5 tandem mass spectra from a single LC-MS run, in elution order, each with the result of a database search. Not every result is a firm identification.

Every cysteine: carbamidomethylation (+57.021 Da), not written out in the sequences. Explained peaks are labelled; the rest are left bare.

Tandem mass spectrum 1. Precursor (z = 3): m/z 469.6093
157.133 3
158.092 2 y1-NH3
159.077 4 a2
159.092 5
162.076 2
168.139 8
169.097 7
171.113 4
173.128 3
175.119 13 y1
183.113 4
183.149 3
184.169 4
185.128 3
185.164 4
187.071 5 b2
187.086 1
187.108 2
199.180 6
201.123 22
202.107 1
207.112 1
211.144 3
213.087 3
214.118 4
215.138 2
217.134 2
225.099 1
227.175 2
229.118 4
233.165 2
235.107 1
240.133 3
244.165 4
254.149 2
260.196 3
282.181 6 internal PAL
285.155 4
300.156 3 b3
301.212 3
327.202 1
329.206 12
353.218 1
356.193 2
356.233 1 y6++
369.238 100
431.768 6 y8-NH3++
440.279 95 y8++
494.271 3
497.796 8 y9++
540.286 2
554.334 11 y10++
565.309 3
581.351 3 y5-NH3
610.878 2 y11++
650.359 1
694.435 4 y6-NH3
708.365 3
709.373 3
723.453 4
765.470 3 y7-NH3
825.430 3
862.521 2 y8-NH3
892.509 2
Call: ADLLDPALLRPGR
Probability: 50%
Runners-up: ADILDPALLRPGR (confidence 50%)
I/L variants: identical fragment masses.

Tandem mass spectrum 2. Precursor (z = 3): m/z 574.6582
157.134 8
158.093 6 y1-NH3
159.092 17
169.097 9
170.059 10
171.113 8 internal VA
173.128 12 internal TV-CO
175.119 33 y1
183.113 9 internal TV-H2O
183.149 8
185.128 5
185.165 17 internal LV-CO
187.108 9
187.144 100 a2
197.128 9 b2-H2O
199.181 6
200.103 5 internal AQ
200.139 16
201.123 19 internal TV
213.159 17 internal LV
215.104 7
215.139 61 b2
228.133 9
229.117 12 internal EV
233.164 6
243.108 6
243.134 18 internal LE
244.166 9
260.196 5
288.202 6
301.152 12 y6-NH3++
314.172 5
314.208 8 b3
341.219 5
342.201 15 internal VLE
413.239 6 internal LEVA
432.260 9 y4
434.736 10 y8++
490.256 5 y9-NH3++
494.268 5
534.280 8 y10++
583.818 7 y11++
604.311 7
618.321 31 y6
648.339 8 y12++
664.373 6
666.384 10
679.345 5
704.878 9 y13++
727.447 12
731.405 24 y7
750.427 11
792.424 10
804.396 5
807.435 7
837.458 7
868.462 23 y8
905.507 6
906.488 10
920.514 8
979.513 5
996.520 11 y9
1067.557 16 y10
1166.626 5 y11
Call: TLVLEVAQHLGEGTVR
Probability: 99%
Formula: C75H128N22O24
Calculated mass: 1720.9472 Da
Precursor error: +3.2 ppm
Intensity explained: 68%

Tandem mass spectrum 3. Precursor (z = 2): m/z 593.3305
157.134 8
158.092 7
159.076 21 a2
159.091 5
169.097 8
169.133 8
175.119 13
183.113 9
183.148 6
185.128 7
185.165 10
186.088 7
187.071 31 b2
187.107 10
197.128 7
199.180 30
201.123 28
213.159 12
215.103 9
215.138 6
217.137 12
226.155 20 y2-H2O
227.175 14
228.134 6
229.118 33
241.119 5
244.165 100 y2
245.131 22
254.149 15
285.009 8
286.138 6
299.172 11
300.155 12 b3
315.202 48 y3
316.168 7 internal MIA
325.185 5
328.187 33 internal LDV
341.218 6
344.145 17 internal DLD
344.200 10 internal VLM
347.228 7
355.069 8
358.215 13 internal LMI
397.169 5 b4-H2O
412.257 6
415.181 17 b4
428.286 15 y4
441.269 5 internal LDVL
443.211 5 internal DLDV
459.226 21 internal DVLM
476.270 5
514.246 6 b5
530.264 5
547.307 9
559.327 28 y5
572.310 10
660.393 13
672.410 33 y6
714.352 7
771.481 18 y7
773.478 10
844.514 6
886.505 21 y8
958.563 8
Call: ADLDVLMIAPK
Probability: 99%
Formula: C53H92N12O16S
Calculated mass: 1184.6475 Da
Precursor error: -0.9 ppm
Intensity explained: 53%

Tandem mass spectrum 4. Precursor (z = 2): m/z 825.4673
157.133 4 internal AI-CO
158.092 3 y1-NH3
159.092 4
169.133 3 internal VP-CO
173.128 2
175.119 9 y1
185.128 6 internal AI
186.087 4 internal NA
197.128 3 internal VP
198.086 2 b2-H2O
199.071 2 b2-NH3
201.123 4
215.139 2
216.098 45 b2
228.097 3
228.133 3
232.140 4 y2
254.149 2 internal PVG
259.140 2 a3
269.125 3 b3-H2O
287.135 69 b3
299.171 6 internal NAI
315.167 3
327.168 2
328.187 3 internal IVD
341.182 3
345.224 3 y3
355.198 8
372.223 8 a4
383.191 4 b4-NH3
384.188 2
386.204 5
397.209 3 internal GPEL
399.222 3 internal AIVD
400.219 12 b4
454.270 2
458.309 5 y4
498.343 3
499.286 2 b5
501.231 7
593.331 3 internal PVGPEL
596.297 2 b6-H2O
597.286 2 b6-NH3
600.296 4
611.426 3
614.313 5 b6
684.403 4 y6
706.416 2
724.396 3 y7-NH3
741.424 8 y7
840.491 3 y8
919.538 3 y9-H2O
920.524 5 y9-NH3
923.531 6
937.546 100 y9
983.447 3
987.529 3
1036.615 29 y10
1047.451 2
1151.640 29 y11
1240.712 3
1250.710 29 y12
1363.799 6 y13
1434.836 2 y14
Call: TNAIVDVPVGPELLGR
Probability: 99%
Formula: C73H124N20O23
Calculated mass: 1648.9148 Da
Precursor error: +3.2 ppm
Intensity explained: 85%

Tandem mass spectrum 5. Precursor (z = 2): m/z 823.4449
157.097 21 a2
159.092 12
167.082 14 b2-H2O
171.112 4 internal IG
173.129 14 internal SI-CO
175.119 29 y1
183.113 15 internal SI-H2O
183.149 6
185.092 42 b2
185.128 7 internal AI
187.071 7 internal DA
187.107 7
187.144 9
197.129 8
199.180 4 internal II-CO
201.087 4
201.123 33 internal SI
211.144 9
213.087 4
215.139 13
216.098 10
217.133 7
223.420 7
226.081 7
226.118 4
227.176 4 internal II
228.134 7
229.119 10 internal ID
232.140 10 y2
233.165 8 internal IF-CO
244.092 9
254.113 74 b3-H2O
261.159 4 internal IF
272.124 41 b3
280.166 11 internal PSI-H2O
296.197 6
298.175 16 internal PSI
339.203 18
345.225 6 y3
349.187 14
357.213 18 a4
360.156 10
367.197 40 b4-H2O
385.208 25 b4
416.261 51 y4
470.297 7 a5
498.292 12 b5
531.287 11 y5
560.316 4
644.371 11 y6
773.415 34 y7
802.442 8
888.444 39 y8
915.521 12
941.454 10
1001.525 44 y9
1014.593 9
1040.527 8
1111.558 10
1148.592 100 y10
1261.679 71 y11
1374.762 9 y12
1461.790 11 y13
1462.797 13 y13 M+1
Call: SPSIIFIDEIDAIGR
Probability: 99%
Formula: C74H120N18O24
Calculated mass: 1644.8723 Da
Precursor error: +1.8 ppm
Intensity explained: 79%

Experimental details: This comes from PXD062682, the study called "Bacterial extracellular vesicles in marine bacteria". Recorded for this sample: organism: marine metagenome; setting: surface seawater, about 6 m depth, South Pacific Ocean. Protein digestion was performed with trypsin. Instrument: Q Exactive HF, HCD.